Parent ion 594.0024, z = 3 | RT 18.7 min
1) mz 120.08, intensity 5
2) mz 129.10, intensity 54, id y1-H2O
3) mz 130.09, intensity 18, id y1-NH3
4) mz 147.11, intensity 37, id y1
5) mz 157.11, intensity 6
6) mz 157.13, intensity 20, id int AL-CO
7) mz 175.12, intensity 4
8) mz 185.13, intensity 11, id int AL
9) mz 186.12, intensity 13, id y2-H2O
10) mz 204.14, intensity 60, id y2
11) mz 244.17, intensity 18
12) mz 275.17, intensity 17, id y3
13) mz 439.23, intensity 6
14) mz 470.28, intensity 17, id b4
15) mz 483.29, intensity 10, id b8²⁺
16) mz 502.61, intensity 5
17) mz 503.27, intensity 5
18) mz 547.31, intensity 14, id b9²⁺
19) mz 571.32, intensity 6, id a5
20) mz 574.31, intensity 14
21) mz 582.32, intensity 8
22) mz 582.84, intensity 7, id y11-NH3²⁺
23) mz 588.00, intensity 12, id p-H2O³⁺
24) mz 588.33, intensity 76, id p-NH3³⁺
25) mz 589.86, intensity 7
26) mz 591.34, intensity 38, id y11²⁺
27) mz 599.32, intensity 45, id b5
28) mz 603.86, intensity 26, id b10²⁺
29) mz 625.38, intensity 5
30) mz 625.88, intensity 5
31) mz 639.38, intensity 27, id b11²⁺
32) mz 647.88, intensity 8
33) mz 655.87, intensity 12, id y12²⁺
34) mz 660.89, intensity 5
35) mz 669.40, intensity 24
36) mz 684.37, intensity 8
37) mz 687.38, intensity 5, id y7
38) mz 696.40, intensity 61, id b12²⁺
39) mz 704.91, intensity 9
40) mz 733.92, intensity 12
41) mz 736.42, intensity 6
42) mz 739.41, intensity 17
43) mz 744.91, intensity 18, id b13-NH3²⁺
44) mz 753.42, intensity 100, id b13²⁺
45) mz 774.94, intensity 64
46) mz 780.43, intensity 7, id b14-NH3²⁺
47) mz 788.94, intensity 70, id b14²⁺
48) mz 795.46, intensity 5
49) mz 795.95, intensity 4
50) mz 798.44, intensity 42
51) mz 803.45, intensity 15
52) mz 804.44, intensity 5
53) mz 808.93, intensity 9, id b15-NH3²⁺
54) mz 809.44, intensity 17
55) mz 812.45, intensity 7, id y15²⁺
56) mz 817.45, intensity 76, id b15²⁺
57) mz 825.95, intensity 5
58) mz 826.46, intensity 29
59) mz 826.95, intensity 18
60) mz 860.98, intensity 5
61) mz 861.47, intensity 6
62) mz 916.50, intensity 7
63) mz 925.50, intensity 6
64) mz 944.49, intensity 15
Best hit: RALEEPLRQIANNAGK
P(correct): 99%
Elemental formula: C75H130N26O24; Monoisotopic mass: 1778.9751 Da; Intensity explained: 67%; Backbone bonds with an ion: 11 of 15; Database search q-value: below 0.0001; Protein's organism: Acididesulfobacillus acetoxydans; Measured neutral mass: 1778.985 Da; Residues the ladder does not order: A2-E4, P6-R8

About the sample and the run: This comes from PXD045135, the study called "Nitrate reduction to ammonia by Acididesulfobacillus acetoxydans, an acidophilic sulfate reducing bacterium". Species sampled: Acididesulfobacillus acetoxydans. Protease used: trypsin. The mass spectrometer used was Orbitrap Exploris 480, with HCD as the fragmentation method.